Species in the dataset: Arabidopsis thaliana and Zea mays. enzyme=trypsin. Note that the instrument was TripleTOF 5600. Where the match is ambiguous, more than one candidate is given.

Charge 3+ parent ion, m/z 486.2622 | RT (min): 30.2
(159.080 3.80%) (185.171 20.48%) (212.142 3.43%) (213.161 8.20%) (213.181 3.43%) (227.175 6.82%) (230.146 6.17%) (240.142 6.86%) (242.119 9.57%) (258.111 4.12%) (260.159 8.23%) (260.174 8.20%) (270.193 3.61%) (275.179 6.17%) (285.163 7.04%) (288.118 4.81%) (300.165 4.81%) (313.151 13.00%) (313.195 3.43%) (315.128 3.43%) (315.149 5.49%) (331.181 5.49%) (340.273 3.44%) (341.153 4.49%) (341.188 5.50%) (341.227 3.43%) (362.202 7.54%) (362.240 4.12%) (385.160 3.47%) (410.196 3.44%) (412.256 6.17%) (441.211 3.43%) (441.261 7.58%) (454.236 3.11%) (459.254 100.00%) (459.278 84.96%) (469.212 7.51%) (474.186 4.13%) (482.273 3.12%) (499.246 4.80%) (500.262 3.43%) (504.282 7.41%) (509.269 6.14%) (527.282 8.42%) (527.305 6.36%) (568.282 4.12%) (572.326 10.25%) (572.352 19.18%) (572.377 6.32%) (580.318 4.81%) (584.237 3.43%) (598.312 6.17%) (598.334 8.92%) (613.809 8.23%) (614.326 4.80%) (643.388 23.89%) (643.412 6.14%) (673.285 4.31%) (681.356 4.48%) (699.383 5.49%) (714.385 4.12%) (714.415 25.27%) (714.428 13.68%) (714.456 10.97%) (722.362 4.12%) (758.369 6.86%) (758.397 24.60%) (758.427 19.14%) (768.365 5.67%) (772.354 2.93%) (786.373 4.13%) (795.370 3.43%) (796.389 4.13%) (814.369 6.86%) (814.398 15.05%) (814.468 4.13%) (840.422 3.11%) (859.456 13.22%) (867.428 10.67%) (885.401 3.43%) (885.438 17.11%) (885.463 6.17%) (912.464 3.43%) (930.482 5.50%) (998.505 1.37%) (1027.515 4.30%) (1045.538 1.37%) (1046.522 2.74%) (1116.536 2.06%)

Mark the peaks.
185.171 (a2), 213.161 (b2), 242.119 (internal PSG), 258.111 (internal AAD), 275.179 (y3), 288.118 (internal DAT), 313.151 (internal PSGA), 313.195 (y7-H2O++), 315.128 (internal GAAD), 341.227 (b4), 362.202 (y4), 412.256 (b5), 441.261 (y5-H2O), 459.254 (y5), 509.269 (b6-H2O), 527.282 (b6), 572.352 (y6), 580.318 (b7-H2O), 598.312 (b7), 613.809 (y14-H2O++), 643.388 (y7), 681.356 (b8-H2O), 699.383 (b8), 758.397 (y8), 796.389 (b9-H2O), 814.398 (b9), 859.456 (y9), 867.428 (b10-H2O), 885.438 (b10), 912.464 (y10-H2O), 930.482 (y10), 998.505 (b11), 1027.515 (y11-H2O), 1045.538 (y11), 1116.536 (y12)

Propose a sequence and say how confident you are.
VIGAADATDAIPSGAK (high, 99%)

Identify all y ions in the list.
y3, y4, y5, y6, y7, y8, y9, y10, y11 and y12.